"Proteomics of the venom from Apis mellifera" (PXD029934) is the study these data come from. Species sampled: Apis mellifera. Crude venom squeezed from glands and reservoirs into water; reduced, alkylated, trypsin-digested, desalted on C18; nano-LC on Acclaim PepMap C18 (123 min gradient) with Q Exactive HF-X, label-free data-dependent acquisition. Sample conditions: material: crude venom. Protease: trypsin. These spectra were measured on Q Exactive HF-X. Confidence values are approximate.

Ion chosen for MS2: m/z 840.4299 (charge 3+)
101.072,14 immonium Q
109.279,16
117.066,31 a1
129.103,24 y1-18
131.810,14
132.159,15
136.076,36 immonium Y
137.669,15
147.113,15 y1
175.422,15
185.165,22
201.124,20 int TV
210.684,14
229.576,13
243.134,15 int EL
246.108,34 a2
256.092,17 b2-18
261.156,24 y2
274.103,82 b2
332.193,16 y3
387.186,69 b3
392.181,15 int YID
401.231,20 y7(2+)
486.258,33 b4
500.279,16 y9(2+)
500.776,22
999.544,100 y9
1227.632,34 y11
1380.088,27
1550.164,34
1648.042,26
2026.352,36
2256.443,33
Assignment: (cam)-SELVGASSYIDINNPTVQELANK
Confidence: doubtful, 35%